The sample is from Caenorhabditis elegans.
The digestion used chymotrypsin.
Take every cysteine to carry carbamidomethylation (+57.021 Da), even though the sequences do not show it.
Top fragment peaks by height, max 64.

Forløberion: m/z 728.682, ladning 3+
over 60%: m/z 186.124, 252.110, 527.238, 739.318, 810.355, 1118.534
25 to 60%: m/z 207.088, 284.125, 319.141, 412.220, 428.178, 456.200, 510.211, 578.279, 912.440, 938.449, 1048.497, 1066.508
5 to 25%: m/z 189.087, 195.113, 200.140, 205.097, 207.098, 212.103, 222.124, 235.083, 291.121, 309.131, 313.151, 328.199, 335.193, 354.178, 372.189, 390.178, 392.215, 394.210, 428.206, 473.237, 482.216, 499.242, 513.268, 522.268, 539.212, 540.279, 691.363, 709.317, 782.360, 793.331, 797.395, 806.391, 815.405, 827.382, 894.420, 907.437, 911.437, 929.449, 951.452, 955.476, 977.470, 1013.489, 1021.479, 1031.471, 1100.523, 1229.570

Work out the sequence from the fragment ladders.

With m/z 728.682 and charge 3+, the precursor has a neutral mass of 2183.024 Da.

y ladder (C-terminus first), start = water + proton (19.018):
y2 207.098: +188.080 = a mass that would fit G + M, or S + T
y3 335.193: +128.095 = K
y4 392.215: +57.022 = G
y? 578.279: +186.064 = a mass that would fit W, or A + D, or E + G
y? 691.363: +113.084 = L/I
y? 806.391: +115.028 = D
y? 907.437: +101.046 = T
y? 1021.479: +114.042 = N
y? 1118.534: +97.055 = P
MH+ - last y ion: 1065.50 = an unassigned stretch

b-ion series, N-terminus onward, starting at 1.007 (a proton):
b2 252.110: +251.103 = a mass that would fit H + N
b3 309.131: +57.021 = G
b4 456.200: +147.069 = F
b5 527.238: +71.038 = A
b7 739.318: +212.080 = a mass that would fit D + P
b8 810.355: +71.037 = A
b9 938.449: +128.094 = K
b10 1066.508: +128.059 = Q

These singly charged ions give only part of the sequence: [gap 251.103]GFA[gap 212.080]AKQPNTDL[gap 186.064]GK[gap 188.080]. Leu and Ile weigh the same, so both are written L.

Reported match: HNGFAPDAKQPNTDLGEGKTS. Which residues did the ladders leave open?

Gap 251.103 -> HN (251.102)
Gap 212.080 -> PD (212.080)
Gap 186.064 -> GE (186.064)
Gap 188.080 -> TS (188.080)
Total: 2183.024 Da calculated, 2183.024 Da from the precursor.

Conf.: confident, 99%
Annotation: 527.238 b5, 252.110 b2, 1118.534 y11, 810.355 b8, 739.318 b7, 186.124 int GK, 428.178 int PNTD, 1048.497 b10-H2O, 938.449 b9, 456.200 b4, 578.279 y6, 412.220 int PDAK, 319.141 int NGF, 1066.508 b10, 284.125 int APD, 510.211 b5-NH3, 1100.523 y11-H2O, 235.083 b2-NH3, 691.363 y7, 212.103 int PN, 540.279 int PDAKQ, 782.360 a8, 428.206 a4, 499.242 a5, 392.215 y4, 1229.570 y12-NH3, 200.140 int AK, 207.098 y2, 793.331 b8-NH3, 309.131 b3, 291.121 b3-H2O, 313.151 int PNT, 929.449 y18-H2O 2+, 1021.479 y10, 907.437 y9, 189.087 y2-H2O, 328.199 int AKQ, 372.189 int GEGK, 806.391 y8, 335.193 y3, 205.097 int GF, 390.178 int NGFA